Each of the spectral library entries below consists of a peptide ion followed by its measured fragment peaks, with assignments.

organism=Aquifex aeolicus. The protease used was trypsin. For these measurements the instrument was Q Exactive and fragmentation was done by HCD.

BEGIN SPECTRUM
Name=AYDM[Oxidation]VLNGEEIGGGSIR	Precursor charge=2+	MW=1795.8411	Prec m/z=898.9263
{216.716, 24}, {235.106, 27} <b2>, {263.069, 32} <int. DM[Oxidation]>
{283.493, 27}, {347.399, 27}, {350.133, 52} <b3>
{489.279, 36} <y5>, {497.168, 42} <b4>, {534.952, 33}
{546.299, 72} <y6>, {737.411, 32}, {788.421, 41} <y8>
{974.484, 97} <y10>, {975.505, 38}, {1071.507, 42} <y11-NH3>
{1088.535, 82} <y11>, {1089.523, 79}, {1201.617, 100} <y12>
{1202.602, 84}, {1338.583, 35}
END SPECTRUM
Certainty: 99%

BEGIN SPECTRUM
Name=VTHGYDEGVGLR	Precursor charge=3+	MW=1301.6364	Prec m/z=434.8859
{157.097, 3} <int. GV>, {158.092, 5} <y1-NH3>, {171.113, 2} <int. GL>
{175.119, 24} <y1>, {185.165, 2}, {195.088, 4} <int. HG>
{200.140, 2}, {201.123, 4} <b2>, {208.953, 3}
{210.951, 5}, {212.947, 2}, {217.082, 2} <int. DE-CO>
{218.150, 3}, {222.650, 2} <y4++>, {239.115, 6} <int. TH>
{240.134, 2}, {242.186, 5}, {245.078, 3} <int. DE>
{265.640, 4}, {271.177, 2} <y2-NH3>, {288.203, 5} <y2>
{289.187, 3}, {296.136, 2} <int. THG>, {310.187, 4} <a3>
{315.202, 4}, {320.171, 2} <b3-H2O>, {328.199, 5} <y3-NH3>
{337.151, 2} <b6++>, {338.183, 6} <b3>, {341.220, 5}
{345.225, 100} <y3>, {379.166, 2}, {387.674, 2}
{395.203, 5} <b4>, {398.174, 2}, {401.670, 2} <b7++>
{416.037, 2}, {417.036, 2}, {444.293, 20} <y4>
{459.198, 3} <int. THGY>, {473.179, 10} <int. HGYD>, {487.289, 2}
{501.315, 37} <y5>, {504.246, 2}, {530.273, 3} <a5>
{556.217, 2}, {558.266, 5} <b5>, {574.226, 10}
{600.370, 8}, {612.344, 4} <y6-H2O>, {630.359, 4} <y6>
{640.403, 2}, {655.284, 2} <b6-H2O>, {659.245, 3}
{673.294, 16} <b6>, {675.291, 2}, {703.271, 3}
{760.290, 4}, {784.328, 2} <b7-H2O>, {802.336, 3} <b7>
{831.363, 3} <a8>, {841.345, 7} <b8-H2O>, {859.358, 24} <b8>
{965.470, 2} <y9>
END SPECTRUM
Certainty: 99%

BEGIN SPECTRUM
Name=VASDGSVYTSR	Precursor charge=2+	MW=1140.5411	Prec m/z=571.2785
{171.113, 46} <b2>, {175.118, 7} <y1>, {187.111, 6}
{198.419, 7}, {251.102, 10}, {294.181, 7}
{361.183, 8}, {363.199, 9} <y3>, {395.280, 7}
{465.575, 57}, {465.908, 50}, {466.243, 12}
{481.772, 17}, {482.775, 51}, {499.223, 7}
{526.260, 38} <y4>, {536.669, 7}, {625.328, 25} <y5>
{712.361, 17} <y6>, {769.385, 63} <y7>, {884.407, 24} <y8>
{971.440, 100} <y9>, {1042.479, 30} <y10>
END SPECTRUM
Certainty: 99%

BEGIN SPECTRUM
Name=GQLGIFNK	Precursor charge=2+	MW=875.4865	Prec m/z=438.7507
{152.034, 16}, {157.134, 4}, {158.093, 5} <a2>
{169.061, 57} <b2-NH3>, {171.112, 10} <int. LG>, {173.129, 8}
{175.086, 5}, {175.119, 10}, {183.112, 4}
{186.087, 100} <b2>, {197.129, 12}, {199.180, 5}
{201.123, 6}, {209.093, 4}, {225.124, 5}
{226.119, 8}, {226.154, 4}, {227.102, 5}
{235.108, 27}, {237.122, 5}, {244.129, 10} <y2-NH3>
{245.092, 4}, {248.161, 8}, {254.150, 14}
{261.155, 40} <y2>, {262.118, 10} <int. FN>, {263.102, 8}
{265.631, 6}, {284.197, 10} <int. LGI>, {318.181, 5} <int. GIF>
{363.188, 6}, {367.234, 7}, {371.238, 12}
{373.186, 4}, {391.198, 10} <y3-NH3>, {401.233, 6}
{408.178, 4}, {408.225, 45} <y3>, {412.721, 4}
{417.188, 12}, {421.724, 4}, {424.255, 4}
{433.208, 4}, {449.889, 4}, {459.219, 9}
{459.552, 7}, {459.885, 5}, {483.229, 6}
{486.270, 4}, {501.903, 5}, {502.238, 4}
{521.313, 12} <y4>, {530.261, 4}, {561.305, 4} <y5-NH3>
{578.329, 77} <y5>, {607.271, 6}, {674.391, 4} <y6-NH3>
{688.827, 5}, {691.414, 61} <y6>, {719.388, 4}
{721.369, 4}, {753.977, 4}, {778.386, 6}
{802.412, 19}
END SPECTRUM
Certainty: 99%